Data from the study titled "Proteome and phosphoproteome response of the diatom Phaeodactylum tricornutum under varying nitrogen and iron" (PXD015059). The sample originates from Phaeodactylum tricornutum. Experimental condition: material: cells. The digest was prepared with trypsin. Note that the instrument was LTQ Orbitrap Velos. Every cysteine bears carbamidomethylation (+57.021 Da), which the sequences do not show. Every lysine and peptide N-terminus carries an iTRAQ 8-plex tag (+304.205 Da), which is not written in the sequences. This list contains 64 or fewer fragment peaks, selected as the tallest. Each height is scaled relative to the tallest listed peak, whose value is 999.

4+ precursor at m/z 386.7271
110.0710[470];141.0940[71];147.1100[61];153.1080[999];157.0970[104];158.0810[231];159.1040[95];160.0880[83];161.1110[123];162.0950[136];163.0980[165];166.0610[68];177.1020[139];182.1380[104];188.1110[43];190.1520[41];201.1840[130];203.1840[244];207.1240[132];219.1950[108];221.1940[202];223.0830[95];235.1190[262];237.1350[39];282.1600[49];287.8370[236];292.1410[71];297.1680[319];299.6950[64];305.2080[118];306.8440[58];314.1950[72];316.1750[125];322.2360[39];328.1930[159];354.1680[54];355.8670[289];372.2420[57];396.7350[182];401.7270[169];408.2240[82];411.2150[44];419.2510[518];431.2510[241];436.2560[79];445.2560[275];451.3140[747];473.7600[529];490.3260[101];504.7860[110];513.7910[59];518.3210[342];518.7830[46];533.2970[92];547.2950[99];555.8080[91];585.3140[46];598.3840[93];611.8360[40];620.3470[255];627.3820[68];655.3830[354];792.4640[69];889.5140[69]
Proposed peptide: NVHPHGFK
ID confidence: 0.99
PTMs: only the fixed ones; Theoretical neutral mass: 1542.8881 Da; Explained intensity: 46%; Bond coverage: 7 of 7; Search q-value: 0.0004; Protein match: 60S ribosomal protein L32 (PTTT1_LOCUS40310, A0A8J9X6K8); Protein positions: 69-76; Precursor neutral mass: 1542.879 Da
Assignments: y1 451.3140 | b6++ 473.7600 | b1 419.2510 | Imm-H 110.0710 | b3 655.3830 | b2 518.3210 | b5+++ 297.1680 | int HP 235.1190 | y4++ 396.7350 | b3++ 328.1930 | int HP-CO 207.1240 | b6+++ 316.1750 | a2 490.3260 | b7++ 547.2950 | y2 598.3840 | int PHG 292.1410 | y4 792.4640 | y5 889.5140 | a3 627.3820 | y2++ 299.6950 | y6++ 513.7910 | int VH 237.1350